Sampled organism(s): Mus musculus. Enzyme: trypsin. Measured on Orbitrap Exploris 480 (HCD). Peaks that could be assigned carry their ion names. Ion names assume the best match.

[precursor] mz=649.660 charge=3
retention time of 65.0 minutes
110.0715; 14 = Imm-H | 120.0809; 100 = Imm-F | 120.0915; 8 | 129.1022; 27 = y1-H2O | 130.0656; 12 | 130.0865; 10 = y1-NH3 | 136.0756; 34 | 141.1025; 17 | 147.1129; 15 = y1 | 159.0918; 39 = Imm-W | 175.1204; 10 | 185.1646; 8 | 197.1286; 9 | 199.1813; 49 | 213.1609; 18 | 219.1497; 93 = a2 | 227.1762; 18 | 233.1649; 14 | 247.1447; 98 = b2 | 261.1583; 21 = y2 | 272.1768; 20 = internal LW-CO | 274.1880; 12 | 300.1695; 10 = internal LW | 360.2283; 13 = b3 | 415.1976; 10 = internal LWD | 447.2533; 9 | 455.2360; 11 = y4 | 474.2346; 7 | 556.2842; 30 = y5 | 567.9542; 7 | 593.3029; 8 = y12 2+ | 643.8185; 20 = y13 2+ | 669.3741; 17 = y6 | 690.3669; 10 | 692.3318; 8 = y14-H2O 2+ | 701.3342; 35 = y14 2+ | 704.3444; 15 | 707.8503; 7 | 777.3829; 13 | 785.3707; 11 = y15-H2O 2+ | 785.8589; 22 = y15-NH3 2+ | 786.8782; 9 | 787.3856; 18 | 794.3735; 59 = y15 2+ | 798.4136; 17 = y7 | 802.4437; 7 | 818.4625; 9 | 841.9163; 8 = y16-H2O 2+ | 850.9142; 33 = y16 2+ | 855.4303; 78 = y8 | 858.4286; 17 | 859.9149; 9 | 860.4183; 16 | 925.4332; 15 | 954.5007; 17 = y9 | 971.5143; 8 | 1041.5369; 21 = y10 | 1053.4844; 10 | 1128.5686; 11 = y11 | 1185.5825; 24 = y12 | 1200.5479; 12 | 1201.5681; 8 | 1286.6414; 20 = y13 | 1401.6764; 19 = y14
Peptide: VFLWDTGSSVGEITGHNK (99%)
PTMs: none
Monoisotopic mass: 1945.9534 Da
Share of listed intensity explained: 69%
From protein: WD repeat-containing protein 1 (Wdr1, O88342)
Neutral mass: 1945.958 Da
Peptide ends: one end was not made by the enzyme
Order not shown by the fragments: V1-F2, G15-H16